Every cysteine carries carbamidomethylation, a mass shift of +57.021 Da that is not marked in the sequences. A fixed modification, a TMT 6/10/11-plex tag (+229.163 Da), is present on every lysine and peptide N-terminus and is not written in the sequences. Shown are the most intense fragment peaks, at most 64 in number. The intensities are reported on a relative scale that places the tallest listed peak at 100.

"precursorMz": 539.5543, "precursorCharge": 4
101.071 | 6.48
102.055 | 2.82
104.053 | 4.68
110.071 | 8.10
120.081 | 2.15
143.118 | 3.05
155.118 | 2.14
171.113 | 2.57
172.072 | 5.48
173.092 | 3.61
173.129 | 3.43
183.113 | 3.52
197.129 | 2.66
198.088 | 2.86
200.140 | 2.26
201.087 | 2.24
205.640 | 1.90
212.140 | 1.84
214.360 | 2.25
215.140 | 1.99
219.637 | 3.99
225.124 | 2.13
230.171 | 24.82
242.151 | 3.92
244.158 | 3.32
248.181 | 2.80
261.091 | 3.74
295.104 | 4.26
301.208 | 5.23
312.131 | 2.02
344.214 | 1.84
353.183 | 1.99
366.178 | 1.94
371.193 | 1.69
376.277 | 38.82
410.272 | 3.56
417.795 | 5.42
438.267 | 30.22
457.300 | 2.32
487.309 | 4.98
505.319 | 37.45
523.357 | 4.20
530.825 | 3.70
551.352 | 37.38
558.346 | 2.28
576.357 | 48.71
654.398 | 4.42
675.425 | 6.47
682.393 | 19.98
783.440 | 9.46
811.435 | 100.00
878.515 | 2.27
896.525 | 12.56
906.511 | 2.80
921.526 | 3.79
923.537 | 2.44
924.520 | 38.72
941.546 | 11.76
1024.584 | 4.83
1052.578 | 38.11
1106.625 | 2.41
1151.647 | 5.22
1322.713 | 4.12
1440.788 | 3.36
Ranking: {"AHLMEIQVNGGTVAEK": "secure"}
PTMs: only the fixed ones | Calculated monoisotopic mass: 2154.1873 Da | Mass error: +0.4 ppm | Intensity explained: 87% | Bonds covered: 13 of 15 | Precursor neutral mass: 2154.188 Da | Order not fixed by the main ion series: N9-G10, G11-T12
Peak assignments:
y1 +K	376.277
y2 +E	505.319
y3 +A	576.357
y4 +V	675.425
b1 +A	301.208
b2 +H	438.267
b2 2+	219.637
b3 +L	551.352
b4 +M	682.393
b5 +E	811.435
b6 +I	924.520
b7 +Q	1052.578
b8 +V	1151.647
b10 +NG	1322.713
y2-H2O	487.309
y2-H2O 2+	244.158
y3-H2O	558.346
b6-H2O	906.511
a2	410.272
a3	523.357
a4	654.398
a5	783.440
a6	896.525
a7	1024.584
int. VA-CO	143.118
int. VA	171.113
int. NG	172.072
int. AE-CO	173.092
int. AE	201.087
int. IQ	242.151
int. ME	261.091
int. EIQ-H2O	353.183
int. EIQ	371.193
Q immonium	101.071
E immonium	102.055
M immonium	104.053
H immonium	110.071
intact tag	230.171

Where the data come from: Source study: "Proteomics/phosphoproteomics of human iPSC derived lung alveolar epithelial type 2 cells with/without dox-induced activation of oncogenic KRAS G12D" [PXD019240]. Sample: Homo sapiens. Peptides were produced with trypsin as the protease. Instrument used: Q Exactive HF-X. Where isotope peaks gave a fragment's charge, it was converted to its singly charged m/z.